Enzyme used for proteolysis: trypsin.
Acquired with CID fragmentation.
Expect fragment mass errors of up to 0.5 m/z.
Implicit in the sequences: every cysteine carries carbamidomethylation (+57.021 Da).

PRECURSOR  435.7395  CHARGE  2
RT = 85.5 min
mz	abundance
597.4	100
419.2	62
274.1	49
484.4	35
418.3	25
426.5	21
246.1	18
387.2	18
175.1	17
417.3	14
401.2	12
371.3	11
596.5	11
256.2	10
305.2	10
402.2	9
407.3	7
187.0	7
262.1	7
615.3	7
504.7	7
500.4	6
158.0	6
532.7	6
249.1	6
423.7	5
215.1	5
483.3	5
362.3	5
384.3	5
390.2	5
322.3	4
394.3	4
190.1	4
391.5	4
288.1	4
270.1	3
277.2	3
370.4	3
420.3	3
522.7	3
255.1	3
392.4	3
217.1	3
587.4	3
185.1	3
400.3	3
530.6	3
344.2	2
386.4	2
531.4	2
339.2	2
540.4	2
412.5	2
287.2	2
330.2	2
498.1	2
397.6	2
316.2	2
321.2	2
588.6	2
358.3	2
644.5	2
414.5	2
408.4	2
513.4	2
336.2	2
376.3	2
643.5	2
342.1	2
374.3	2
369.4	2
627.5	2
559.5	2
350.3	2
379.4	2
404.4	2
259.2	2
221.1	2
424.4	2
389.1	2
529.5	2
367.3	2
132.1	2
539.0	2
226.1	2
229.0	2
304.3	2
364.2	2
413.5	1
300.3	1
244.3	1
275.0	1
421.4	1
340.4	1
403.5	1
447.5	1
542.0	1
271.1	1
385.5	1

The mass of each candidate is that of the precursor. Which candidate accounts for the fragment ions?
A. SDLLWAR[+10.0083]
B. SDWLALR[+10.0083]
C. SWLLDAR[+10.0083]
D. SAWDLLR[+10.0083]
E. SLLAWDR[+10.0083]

Answer: C, SWLLDAR[+10.0083]. Per candidate, the matched b and y ions number 5 for A, 4 for B, 10 for C, 2 for D and 4 for E.

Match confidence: 99%
Fragment annotation:
- 185.1: y1
- 246.1: a2
- 256.2: y2 or b2-18
- 274.1: b2
- 371.3: y3
- 387.2: b3
- 484.4: y4
- 500.4: b4
- 597.4: y5
- 615.3: b5